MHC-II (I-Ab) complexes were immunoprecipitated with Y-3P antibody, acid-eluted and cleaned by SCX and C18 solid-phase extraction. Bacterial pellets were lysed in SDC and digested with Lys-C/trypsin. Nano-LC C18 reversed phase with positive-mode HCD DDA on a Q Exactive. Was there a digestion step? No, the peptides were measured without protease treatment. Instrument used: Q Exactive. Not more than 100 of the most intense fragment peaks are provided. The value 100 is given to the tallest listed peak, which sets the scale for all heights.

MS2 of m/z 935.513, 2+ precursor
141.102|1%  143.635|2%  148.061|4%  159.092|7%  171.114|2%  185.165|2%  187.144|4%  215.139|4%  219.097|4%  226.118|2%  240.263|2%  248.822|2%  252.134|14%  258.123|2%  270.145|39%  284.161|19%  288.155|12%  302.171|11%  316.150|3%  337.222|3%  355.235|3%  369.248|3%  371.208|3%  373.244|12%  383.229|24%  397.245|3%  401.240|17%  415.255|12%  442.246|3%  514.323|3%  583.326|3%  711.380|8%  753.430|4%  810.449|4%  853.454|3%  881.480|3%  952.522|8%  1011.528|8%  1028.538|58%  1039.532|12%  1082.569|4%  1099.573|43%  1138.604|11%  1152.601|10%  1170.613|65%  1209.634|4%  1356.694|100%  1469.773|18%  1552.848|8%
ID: VSTLIWAAPRLQSEVAE
Reliability: high, 90%
Modified residues: none | Chemical formula: C84H136N22O26 | Calculated monoisotopic mass: 1868.9996 Da | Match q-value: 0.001 | Protein match: IST1 homolog (Ist1, Q9CX00) | Observed mass: 1869.011 Da | Order not fixed by the main ion series: V1-T3, P9-E14
Matched peaks: 148.061 y1; 219.097 y2; 1028.538 y9; 1099.573 y10; 1170.613 y11; 1356.694 y12; 1469.773 y13; 288.155 b3; 401.240 b4; 514.323 b5; 1552.848 b14; 1152.601 y11-H2O; 270.145 b3-H2O; 383.229 b4-H2O; 753.430 b7-H2O; 373.244 a4; 171.114 VA internal; 187.144 TL-CO internal; 215.139 TL internal; 258.123 WA internal; 284.161 STL-H2O internal; 302.171 STL internal; 316.150 SEV internal; 371.208 IWA internal; 415.255 STLI internal; 442.246 IWAA internal; 711.380 PRLQSE internal; 159.092 immonium W